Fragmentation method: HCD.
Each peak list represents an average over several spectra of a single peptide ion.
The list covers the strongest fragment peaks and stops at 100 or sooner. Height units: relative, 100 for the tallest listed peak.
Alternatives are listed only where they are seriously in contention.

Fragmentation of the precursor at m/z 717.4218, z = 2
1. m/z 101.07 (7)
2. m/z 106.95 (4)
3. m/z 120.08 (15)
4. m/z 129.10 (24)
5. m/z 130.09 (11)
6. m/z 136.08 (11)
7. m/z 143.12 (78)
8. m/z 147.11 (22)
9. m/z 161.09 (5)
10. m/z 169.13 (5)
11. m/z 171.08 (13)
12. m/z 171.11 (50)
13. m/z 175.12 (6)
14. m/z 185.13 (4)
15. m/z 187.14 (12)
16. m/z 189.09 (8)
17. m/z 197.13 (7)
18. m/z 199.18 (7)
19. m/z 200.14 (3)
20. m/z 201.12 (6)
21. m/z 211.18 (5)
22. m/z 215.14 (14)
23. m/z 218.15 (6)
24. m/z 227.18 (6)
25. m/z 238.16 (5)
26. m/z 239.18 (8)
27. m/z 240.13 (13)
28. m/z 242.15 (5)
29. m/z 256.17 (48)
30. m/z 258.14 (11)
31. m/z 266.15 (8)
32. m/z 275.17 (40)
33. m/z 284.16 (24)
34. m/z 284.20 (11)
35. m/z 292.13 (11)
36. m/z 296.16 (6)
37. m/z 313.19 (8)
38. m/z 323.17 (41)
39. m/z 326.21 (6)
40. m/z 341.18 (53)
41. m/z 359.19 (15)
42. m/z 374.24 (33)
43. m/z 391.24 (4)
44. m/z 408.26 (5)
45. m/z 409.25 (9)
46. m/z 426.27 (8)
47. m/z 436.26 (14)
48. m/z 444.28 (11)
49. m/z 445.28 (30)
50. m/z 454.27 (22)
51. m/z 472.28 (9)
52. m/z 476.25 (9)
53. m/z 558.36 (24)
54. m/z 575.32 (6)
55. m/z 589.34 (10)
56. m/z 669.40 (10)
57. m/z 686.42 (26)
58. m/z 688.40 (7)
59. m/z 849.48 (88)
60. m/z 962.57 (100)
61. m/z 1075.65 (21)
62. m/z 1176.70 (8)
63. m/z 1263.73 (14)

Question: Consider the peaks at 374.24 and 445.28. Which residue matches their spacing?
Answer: Taking the difference yields 71.04, in agreement with alanine (A), residue mass 71.04.

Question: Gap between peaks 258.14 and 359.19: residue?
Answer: They sit 101.05 apart, and that matches threonine (T) (residue mass 101.05).

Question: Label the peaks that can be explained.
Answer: y9+ at 962.57, y8+ at 849.48, a2+ at 143.12, b4-H2O+ at 341.18, b2+ at 171.11, y3+ at 275.17, y4+ at 374.24, y5+ at 445.28, y7+ at 686.42, y1-H2O+ at 129.10, y6+ at 558.36, b5-H2O+ at 454.27, y1+ at 147.11, y10+ at 1075.65, b4+ at 359.19, y12+ at 1263.73, internal-TI at 215.14, internal-ST-H2O at 171.08, b3-H2O+ at 240.13, internal-TI-CO at 187.14, internal-LAV at 284.20, Y immonium at 136.08, internal-YQ at 292.13, y1-NH3+ at 130.09, a5+ at 444.28, b3+ at 258.14, y7-NH3+ at 669.40, b5+ at 472.28, internal-YQLA at 476.25, y11+ at 1176.70, internal-QLA at 313.19, internal-ST at 189.09, Q immonium at 101.07, internal-IL-CO at 199.18, internal-TI-H2O at 197.13, internal-IL at 227.18, y2-NH3+ at 201.12, y2+ at 218.15, internal-QL at 242.15, internal-ST-CO at 161.09, internal-LA at 185.13, y2-H2O+ at 200.14

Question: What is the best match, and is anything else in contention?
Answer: GISTILYQLAVGAK
Confidence: secure

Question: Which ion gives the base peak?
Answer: m/z 962.57 is labelled y9+, which refers to the last 9 residues (LYQLAVGAK), charge 1+.

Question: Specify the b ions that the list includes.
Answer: b2, b3, b4 and b5.

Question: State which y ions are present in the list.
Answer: y1, y2, y3, y4, y5, y6, y7, y8, y9, y10, y11 and y12.

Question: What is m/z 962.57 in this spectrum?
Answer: The peak at m/z 962.57 belongs to y9+, i.e. the last 9 residues (LYQLAVGAK), charge 1+.